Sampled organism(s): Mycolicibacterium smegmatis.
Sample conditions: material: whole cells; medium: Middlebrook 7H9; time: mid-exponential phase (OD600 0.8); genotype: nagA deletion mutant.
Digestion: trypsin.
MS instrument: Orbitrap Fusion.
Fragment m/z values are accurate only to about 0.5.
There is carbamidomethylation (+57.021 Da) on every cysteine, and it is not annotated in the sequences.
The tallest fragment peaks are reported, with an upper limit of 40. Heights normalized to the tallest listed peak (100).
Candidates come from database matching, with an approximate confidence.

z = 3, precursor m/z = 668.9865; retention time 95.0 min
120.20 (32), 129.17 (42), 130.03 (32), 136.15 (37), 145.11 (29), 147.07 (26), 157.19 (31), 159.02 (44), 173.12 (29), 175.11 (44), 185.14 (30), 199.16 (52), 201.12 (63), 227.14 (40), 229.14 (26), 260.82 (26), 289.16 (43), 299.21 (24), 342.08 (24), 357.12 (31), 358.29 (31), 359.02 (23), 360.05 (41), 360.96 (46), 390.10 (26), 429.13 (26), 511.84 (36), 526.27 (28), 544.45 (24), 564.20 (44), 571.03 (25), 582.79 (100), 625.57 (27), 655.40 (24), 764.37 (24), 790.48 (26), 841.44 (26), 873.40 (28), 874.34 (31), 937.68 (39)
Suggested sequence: WFLDEVATTTWEVHDR
Probability correct: 90%
Modifications: none
Theoretical neutral mass: 2003.9377 Da
Intensity explained: 26%
Bonds covered: 4 of 15
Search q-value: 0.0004
Residues the ladder does not order: W1-T10, V13-D15
Fragment ions: 120.20 imm(F), 157.19 y1-H2O, 159.02 imm(W), 175.11 y1, 429.13 b3-H2O, 526.27 y4, 582.79 b10++, 655.40 y5, 841.44 y6